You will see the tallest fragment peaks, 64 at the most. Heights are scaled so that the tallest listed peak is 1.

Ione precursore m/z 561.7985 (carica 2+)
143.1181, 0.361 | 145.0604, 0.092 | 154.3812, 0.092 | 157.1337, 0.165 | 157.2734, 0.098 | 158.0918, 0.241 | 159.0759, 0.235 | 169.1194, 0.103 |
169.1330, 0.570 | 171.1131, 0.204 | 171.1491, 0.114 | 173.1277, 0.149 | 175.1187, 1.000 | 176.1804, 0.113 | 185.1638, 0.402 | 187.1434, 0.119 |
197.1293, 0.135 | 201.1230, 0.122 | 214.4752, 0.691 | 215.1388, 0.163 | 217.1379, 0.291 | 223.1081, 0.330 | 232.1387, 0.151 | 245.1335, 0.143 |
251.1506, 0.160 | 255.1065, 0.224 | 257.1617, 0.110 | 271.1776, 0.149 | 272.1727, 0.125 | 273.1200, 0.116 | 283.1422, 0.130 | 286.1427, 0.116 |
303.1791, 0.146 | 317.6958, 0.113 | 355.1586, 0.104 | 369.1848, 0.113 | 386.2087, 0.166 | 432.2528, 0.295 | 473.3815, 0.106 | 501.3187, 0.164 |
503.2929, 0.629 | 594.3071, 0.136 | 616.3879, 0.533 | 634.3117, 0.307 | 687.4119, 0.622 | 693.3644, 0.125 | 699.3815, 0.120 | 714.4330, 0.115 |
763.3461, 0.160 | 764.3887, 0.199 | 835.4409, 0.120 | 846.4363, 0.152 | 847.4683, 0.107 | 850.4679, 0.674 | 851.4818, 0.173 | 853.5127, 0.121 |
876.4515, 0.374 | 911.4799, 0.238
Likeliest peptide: GSQYAIAGTVR 0.99
PTMs: none; Formula: C48H79N15O16; Share of listed intensity explained: 34%; Bond coverage: 7 of 10; Observed mass: 1121.582 Da
Identified fragments: b2 145.0604 | y1-NH3 158.0918 | y1 175.1187 | b3-H2O 255.1065 | y2-NH3 257.1617 | b3 273.1200 | y4 432.2528 | y5 503.2929 | y6 616.3879 | y7 687.4119 | y8 850.4679

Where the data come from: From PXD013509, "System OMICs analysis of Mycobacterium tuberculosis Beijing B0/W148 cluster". The sample is from Mycobacterium tuberculosis. enzyme=trypsin. Instrument for these spectra: Q Exactive.